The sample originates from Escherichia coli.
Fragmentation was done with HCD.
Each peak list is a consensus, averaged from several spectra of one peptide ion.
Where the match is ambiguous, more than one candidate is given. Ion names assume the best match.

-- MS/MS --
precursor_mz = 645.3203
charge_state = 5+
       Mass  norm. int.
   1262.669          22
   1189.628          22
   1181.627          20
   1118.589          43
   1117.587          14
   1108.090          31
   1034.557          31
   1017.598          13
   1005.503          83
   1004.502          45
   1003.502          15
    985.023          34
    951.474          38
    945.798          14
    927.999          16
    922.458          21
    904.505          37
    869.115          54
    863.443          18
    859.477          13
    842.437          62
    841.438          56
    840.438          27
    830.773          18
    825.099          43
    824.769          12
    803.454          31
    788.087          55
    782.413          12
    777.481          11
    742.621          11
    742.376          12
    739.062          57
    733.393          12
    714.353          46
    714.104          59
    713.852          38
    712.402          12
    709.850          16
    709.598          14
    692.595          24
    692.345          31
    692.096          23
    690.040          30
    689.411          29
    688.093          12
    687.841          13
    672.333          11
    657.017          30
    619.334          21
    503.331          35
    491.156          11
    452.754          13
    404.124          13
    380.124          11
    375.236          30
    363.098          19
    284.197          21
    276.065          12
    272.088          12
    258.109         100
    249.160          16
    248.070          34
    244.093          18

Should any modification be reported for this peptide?
Yes. The peptide carries the following: carbamidomethylation on C6.

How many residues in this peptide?
Its length is 27 residues.

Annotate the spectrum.
- 375.236: y3 +TVR
- 503.331: y4 +K
- 689.411: y5 +W
- 803.454: y6 +N
- 904.505: y7 +T
- 452.754: y7^2+
- 1262.669: y11
- 859.477: y14^2+ +RWL
- 927.999: y15^2+ +H
- 985.023: y16^2+ +N
- 657.017: y16^3+
- 1034.557: y17^2+ +V
- 690.040: y17^3+
- 1108.090: y18^2+ +F
- 739.062: y18^3+
- 1181.627: y19^2+ +F
- 788.087: y19^3+
- 830.773: y20^3+ +Q
- 869.115: y21^3+ +D
- 922.458: y22^3+ +C(cam)
- 951.474: y23^3+ +S
- 258.109: b3 +DAA
- 244.093: int(DQ)
- 248.070: int(SC(cam))
- 276.065: int(C(cam)D)
- 363.098: int(SC(cam)D)
- 404.124: int(C(cam)DQ)
- 491.156: int(SC(cam)DQ)

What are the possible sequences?
* DAALSC(cam)DQFFVNHRWLGGMLTNWKTVR - very strong

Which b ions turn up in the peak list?
b3.

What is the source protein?
Small ribosomal subunit protein uS2 (rpsB, P0A7V0), residues 82 to 108.

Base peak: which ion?
Ion: b3. m/z: 258.109. Corresponds to the first 3 residues (DAA), charge 1+.

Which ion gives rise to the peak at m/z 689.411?
The ion y5 gives the peak at m/z 689.411; it corresponds to the last 5 residues (WKTVR), charge 1+.